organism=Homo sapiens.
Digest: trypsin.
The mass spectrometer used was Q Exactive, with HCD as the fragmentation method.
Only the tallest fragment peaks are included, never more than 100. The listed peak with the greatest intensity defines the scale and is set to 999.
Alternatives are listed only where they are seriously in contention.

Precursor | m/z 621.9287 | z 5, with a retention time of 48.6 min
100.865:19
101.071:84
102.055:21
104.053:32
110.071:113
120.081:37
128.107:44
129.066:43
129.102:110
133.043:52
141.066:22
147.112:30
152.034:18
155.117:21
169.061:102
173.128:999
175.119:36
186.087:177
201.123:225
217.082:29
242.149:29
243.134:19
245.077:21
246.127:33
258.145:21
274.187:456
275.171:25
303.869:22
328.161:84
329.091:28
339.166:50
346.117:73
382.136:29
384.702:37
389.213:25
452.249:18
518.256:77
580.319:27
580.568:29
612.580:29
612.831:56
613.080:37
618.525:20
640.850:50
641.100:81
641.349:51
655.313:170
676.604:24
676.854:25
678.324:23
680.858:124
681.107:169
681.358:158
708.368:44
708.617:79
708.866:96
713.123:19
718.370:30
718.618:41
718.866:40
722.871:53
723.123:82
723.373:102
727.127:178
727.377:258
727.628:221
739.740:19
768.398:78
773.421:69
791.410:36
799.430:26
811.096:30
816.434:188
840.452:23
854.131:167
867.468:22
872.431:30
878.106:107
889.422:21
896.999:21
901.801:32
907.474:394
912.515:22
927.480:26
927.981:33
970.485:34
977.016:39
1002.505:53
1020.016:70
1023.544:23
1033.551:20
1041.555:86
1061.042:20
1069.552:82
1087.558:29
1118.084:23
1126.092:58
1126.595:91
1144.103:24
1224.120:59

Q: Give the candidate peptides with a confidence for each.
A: TVGQC(+57.02)LETTAQRVPEREALVVLHEDVR
Match probability: 99%

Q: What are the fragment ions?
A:
y1: 175.119
y2: 274.187
y3: 389.213
y4: 518.256
y5: 655.313
y5^2: 328.161
y6: 768.398
y6^2: 384.702
y7: 867.468
y19^3: 739.740
y20^3: 773.421
y21^3: 816.434
y22^3: 854.131
y23^3: 907.474
b2: 201.123
b3: 258.145
a2: 173.128
precursor-NH3^5: 618.525
internal-GQ: 186.087
internal-ED-CO: 217.082
internal-LE: 243.134
internal-ED: 245.077
internal-GQC(+57.02): 346.117
internal-HED: 382.136
immonium Q: 101.071
immonium E: 102.055
immonium H: 110.071
immonium C(cam): 133.043

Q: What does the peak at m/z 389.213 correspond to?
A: What appears at m/z 389.213 is y3, namely the last 3 residues (DVR), charge 1+.

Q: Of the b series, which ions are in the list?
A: b2 and b3.

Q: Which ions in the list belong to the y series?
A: y1, y2, y3, y4, y5, y6, y7, y19, y20, y21, y22 and y23.

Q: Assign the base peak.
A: For m/z 173.128, the assignment is a2: the first 2 residues (TV), charge 1+, minus CO.